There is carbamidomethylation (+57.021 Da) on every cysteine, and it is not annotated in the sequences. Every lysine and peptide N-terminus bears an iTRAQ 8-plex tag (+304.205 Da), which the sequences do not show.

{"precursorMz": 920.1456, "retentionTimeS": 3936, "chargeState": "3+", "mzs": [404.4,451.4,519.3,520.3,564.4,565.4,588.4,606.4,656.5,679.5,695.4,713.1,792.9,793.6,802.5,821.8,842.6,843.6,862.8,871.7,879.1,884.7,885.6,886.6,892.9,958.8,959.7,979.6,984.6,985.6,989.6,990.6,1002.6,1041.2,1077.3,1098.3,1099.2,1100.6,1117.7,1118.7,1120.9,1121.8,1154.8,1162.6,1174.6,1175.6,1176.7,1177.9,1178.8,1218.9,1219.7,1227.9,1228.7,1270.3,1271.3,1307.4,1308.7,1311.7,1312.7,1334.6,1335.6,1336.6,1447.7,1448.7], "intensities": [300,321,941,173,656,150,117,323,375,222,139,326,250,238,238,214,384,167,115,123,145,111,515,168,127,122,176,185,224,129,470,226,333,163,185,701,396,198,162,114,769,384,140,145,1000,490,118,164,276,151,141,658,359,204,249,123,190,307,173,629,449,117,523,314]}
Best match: VDSPVTVCGDIHGQFYDLK (prob. 0.99)
Mods: only the fixed ones
Mass error: -3.9 ppm
Backbone bonds with an ion: 15 of 18
Neutral mass: 2757.415 Da
Peak annotations: 404.4 = b1 | 451.4 = y1 | 519.3 = b2 | 520.3 = b2 isotope | 564.4 = y2 | 565.4 = y2 isotope | 606.4 = b3 | 656.5 = y8^2+ | 679.5 = y3 | 713.1 = y9^2+ | 792.9 = b12^2+ | 802.5 = b5 | 821.8 = b13^2+ | 842.6 = y4 | 843.6 = y4 isotope | 879.1 = y12^2+ | 885.6 = b14^2+ | 984.6 = b7-18 | 985.6 = b7-18 isotope | 989.6 = y5 | 990.6 = y5 isotope | 1002.6 = b7 | 1077.3 = y16^2+ | 1098.3 = b17^2+ | 1100.6 = y6-17 | 1117.7 = y6 | 1118.7 = y6 isotope | 1120.9 = y17^2+ | 1154.8 = b18^2+ | 1162.6 = b8 | 1174.6 = y7 | 1175.6 = y7 isotope | 1311.7 = y8 | 1312.7 = y8 isotope | 1334.6 = b10 | 1335.6 = b10 isotope | 1447.7 = b11 | 1448.7 = b11 isotope

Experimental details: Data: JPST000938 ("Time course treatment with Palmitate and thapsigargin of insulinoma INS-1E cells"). The sample was obtained from Rattus rattus. Conditions of this sample: material: INS-1E insulinoma cells; strain: INS-1E. Proteins were proteolysed with trypsin. MS instrument: LTQ Orbitrap Velos | fragmentation: CID. Low-resolution MS/MS; allow 0.5 m/z on fragment masses.